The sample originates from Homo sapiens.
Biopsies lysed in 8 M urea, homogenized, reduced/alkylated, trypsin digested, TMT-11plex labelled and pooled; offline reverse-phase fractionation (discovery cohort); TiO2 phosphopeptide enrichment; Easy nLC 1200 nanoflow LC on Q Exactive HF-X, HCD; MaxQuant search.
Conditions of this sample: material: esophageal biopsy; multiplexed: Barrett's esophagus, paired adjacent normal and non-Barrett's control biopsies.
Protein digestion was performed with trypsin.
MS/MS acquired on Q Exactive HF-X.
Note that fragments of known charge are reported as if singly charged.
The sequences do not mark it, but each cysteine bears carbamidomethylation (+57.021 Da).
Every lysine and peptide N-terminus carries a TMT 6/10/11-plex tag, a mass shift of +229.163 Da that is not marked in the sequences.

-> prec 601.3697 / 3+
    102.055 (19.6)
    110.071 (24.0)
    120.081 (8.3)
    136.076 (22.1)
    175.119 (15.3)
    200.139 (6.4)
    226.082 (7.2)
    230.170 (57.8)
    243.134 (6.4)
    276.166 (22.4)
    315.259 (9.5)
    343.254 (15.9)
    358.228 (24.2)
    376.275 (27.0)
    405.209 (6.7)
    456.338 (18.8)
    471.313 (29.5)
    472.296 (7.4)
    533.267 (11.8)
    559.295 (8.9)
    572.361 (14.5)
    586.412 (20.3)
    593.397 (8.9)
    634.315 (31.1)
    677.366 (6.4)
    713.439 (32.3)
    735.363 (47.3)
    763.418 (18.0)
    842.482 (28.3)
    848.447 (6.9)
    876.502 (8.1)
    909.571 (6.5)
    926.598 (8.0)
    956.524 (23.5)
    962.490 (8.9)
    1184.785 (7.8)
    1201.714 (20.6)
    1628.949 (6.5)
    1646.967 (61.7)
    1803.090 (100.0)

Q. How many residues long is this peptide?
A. 11 amino acid residues.

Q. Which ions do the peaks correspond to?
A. 102.06 is immonium E; 136.08 is immonium Y; 230.17 is cleaved tag; 315.26 is a1; 343.25 is b1; 376.28 is y1; 472.30 is b2; 572.36 is a3; 586.41 is y3; 763.42 is b4; 876.50 is b5; 909.57 is y6-NH3; 926.60 is y6; 956.52 is b6-NH3

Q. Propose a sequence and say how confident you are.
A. LEQYIPSRPLK
Estimated confidence: very strong

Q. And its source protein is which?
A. Choline/ethanolamine kinase (CHKB, Q9Y259), residues 144 to 154.

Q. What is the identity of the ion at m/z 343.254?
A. m/z 343.254 is b1: the first residue (L), charge 1+.